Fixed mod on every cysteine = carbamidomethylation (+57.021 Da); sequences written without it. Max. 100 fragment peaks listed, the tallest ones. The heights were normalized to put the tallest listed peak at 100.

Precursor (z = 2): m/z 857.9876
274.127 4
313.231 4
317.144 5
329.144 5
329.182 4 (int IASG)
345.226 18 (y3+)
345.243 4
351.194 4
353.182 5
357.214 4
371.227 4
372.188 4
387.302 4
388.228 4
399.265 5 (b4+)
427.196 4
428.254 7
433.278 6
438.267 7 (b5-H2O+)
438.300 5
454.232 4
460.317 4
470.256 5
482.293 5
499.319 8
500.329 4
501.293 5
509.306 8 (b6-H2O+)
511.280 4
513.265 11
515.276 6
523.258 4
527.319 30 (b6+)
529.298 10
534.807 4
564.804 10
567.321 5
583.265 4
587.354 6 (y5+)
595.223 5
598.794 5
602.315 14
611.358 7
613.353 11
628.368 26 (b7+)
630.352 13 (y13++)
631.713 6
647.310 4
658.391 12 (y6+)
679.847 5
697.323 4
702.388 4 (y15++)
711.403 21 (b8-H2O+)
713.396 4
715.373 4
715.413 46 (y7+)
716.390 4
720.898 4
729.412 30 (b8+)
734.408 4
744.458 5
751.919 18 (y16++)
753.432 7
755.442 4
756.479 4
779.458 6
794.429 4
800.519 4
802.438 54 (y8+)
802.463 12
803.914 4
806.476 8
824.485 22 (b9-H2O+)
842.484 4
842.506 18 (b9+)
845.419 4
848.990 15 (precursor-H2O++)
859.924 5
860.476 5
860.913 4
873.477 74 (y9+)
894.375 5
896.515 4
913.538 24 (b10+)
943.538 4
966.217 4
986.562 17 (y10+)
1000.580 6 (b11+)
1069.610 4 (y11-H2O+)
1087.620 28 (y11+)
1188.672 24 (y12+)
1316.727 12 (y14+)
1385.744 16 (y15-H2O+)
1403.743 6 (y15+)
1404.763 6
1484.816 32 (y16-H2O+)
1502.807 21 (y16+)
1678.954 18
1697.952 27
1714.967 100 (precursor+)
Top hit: LVVSGATTIASGAELGIR - 99%
Error: -1.1 ppm; Explained intensity: 65%; Cleavages seen: 13 of 17; Source protein: Autotransporter protein (CCNA_00290, A0A0H3C5K7); Position in protein: 650-667; Organism: Caulobacter vibrioides; Neutral mass: 1713.961 Da

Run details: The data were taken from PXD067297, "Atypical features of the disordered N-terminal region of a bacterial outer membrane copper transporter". Organism(s): Caulobacter vibrioides NA1000. Sample details: strain: NA1000; medium: PYE. Proteins were digested with trypsin. Acquisition was done on timsTOF Pro.